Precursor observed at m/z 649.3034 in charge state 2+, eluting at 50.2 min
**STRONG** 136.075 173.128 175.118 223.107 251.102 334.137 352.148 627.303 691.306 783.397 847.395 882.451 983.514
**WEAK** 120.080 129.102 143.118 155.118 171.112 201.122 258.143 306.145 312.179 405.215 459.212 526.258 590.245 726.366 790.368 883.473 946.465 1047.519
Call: SYTVGVTMM[+15.9949]HR (90%) / SYTVGVTM[+15.9949]MHR (10%)
The site of the modification is ambiguous.
Chemical formula: C54H88N16O17S2
Precursor error: -2.5 ppm
Bonds covered: 9 of 10
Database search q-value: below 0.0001
From protein: Serpin H1 (Serpinh1, P29457)
Position in protein: 228-238
Organism: Rattus norvegicus
Labelled peaks for the leading candidate: y1 at 175.118 | y2 at 312.179 | y3 at 459.212 | y4 at 590.245 | y5 at 691.306 | y6 at 790.368 | y7 at 847.395 | y8 at 946.465 | y9 at 1047.519 | b2 at 251.102 | b3 at 352.148 | y4-CH4SO at 526.258 | y5-CH4SO at 627.303 | y6-CH4SO at 726.366 | b3-H2O at 334.137 | a2 at 223.107 | internal TV-CO at 173.128 | internal TV at 201.122 | internal TVG at 258.143 | immonium Y at 136.075

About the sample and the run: The sample derives from Rattus norvegicus. Cleavage enzyme: trypsin. Spectra were acquired on Q Exactive.